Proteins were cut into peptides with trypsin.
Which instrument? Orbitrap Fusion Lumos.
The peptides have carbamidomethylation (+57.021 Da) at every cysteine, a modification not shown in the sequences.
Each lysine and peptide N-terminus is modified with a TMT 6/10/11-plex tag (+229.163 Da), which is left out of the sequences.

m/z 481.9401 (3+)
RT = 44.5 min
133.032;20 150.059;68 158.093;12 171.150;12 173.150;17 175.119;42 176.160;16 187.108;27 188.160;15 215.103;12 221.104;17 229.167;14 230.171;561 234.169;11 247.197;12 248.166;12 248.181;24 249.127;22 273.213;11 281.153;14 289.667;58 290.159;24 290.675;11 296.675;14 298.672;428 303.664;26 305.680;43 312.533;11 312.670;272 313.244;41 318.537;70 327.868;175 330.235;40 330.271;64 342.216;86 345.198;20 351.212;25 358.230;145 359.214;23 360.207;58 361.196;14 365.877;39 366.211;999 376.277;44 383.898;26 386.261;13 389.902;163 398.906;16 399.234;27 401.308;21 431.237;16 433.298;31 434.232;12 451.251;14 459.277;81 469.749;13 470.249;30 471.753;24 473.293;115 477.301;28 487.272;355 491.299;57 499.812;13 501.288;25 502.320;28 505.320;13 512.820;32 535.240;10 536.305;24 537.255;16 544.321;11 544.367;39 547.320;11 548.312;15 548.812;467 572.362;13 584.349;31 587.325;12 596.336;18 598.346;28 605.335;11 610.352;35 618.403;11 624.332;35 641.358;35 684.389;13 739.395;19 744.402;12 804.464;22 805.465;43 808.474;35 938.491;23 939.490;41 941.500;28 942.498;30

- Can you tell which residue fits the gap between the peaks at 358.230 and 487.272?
  Here the gap is 129.042, a match for glutamate (E) with its residue mass of 129.043.

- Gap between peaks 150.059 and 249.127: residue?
  Here the gap is 99.068, a match for valine (V) with its residue mass of 99.068.

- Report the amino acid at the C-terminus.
  Methionine, M.

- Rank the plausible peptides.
    QEHKDVVM	confident

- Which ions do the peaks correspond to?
  y1 (150.059); tag ion (230.171); y2 (249.127); b3-H2O²⁺ (303.664); b3²⁺ (312.670); a1 (330.235); b1 (358.230); a2 (459.277); b2-NH3 (470.249); b2 (487.272); b4²⁺ (491.299); b5²⁺ (548.812); int KDV (572.362); a3 (596.336); b6²⁺ (598.346); int HKD (610.352); b3 (624.332); int EHKD (739.395)

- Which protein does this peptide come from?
  Glial fibrillary acidic protein (Gfap, P03995), residues 423 to 430.

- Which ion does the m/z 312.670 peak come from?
  The signal at m/z 312.670 is annotated b3²⁺: the first 3 residues (QEH), charge 2+.

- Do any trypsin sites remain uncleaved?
  Missed after K4; count 1.